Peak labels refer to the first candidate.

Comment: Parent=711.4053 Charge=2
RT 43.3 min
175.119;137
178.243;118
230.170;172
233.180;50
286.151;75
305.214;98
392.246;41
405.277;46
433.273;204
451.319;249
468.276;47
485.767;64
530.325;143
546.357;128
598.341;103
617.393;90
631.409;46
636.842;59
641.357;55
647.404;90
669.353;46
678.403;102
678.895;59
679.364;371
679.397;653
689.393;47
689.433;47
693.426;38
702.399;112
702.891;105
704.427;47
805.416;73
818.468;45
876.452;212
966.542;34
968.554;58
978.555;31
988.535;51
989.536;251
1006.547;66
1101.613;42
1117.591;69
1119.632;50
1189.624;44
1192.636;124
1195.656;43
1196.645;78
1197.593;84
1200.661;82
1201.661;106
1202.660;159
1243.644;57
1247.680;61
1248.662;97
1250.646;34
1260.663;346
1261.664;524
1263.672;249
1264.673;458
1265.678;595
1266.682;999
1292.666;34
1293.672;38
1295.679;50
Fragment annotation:
y1 175.12
y7 805.42
y8 876.45
y9 989.54
b1 433.27
b2 546.36
b3 617.39
b4 704.43
b5 818.47
b7 1006.55
b8 1119.63
b9 1247.68
y2-NH3 286.15
b7-H2O 988.54
b8-H2O 1101.61
a1 405.28
a7 978.56
precursor-H2O²⁺ 702.40
precursor-NH3²⁺ 702.89
tag ion 305.21
What it could be:
1) (tmtpro)-QIASNTSLQR: 0.99
Elemental formula: C53[13C]7H105N17[15N]2O20; Calculated monoisotopic mass: 1420.7959 Da; Intensity explained: 22%; Protein's organism: Homo sapiens; Stretches of unproven order: T6-S7

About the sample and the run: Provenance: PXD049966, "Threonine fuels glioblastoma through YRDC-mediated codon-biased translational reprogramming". Organism(s): Homo sapiens. Sample details: strain: GSC456; material: glioblastoma stem cells; health: glioblastoma; fraction: 04. Digest: trypsin. MS/MS on Orbitrap Fusion Lumos, fragmentation by HCD.